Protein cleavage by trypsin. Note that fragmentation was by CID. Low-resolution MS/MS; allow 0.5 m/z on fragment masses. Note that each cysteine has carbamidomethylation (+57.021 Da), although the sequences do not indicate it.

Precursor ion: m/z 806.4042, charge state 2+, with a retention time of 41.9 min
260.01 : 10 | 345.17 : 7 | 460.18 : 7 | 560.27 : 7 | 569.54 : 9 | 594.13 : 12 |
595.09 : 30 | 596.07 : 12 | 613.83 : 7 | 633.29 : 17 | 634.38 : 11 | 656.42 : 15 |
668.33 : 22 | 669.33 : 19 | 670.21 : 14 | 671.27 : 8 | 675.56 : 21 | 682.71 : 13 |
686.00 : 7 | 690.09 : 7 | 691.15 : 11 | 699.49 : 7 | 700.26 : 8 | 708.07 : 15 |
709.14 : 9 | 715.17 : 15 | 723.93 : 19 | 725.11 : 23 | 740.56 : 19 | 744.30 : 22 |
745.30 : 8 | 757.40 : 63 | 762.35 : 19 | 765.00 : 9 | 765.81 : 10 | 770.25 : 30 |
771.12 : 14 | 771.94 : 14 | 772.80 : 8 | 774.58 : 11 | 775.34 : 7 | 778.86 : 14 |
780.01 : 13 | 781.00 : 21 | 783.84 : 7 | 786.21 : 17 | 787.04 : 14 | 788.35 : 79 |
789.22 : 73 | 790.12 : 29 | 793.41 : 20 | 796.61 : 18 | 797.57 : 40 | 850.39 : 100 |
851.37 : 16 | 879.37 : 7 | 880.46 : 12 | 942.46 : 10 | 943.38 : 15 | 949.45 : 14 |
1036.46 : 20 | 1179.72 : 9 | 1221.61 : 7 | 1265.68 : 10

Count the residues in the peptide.
Residue count: 15.

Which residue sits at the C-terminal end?
Lysine (K)

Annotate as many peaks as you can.
675.56: y(13)^2; 744.30: b(7)-18; 762.35: b(7); 793.41: y(7); 797.57: parent-18^2; 850.39: y(8); 851.37: y(8) isotope; 949.45: y(9); 1036.46: y(10); 1221.61: y(12); 1265.68: b(12)

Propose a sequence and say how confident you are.
VYQGQSVGPTTFEAK
Conf.: 99%
Other candidates: n/a

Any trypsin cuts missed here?
The peptide contains none.

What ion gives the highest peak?
Assignment for m/z 850.39: y(8), i.e. the last 8 residues (GPTTFEAK), charge 1+.

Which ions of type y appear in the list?
y7, y8, y9, y10, y12 and y13.

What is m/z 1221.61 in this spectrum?
Peak at m/z 1221.61, assigned y(12): the last 12 residues (GQSVGPTTFEAK), charge 1+.